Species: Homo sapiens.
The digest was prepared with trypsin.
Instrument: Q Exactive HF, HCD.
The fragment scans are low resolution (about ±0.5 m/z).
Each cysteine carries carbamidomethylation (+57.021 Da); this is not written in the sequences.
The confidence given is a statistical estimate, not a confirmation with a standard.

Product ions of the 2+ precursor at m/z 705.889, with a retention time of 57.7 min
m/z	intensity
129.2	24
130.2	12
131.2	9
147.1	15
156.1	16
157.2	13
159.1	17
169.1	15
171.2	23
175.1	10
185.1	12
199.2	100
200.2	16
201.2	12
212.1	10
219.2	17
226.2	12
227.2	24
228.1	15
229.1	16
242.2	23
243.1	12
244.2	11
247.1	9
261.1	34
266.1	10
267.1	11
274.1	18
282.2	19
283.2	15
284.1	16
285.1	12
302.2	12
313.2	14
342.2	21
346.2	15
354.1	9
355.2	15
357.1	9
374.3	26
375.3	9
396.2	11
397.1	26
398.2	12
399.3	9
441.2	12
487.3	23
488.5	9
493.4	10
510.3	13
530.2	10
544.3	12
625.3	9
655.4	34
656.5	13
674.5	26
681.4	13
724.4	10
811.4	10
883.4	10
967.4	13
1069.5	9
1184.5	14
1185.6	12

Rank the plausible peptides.
  LIDWNNPAIINK, 99%

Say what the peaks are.
147.1 is y1, 159.1 is immonium W, 199.2 is a2, 227.2 is b2, 261.1 is y2, 342.2 is b3, 374.3 is y3, 375.3 is y3 13C, 487.3 is y4, 510.3 is b4-H2O, 625.3 is b5-NH3, 655.4 is y6, 656.5 is y6 13C, 883.4 is y8, 1069.5 is y9, 1184.5 is y10, 1185.6 is y10 13C

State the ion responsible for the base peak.
The ion observed at m/z 199.2 is a2. It represents the first 2 residues (LI), charge 1+, minus CO.

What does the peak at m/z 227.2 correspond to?
m/z 227.2 corresponds to b2, i.e. the first 2 residues (LI), charge 1+.

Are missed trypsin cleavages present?
There are none.

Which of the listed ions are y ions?
y1, y2, y3, y4, y6, y8, y9 and y10.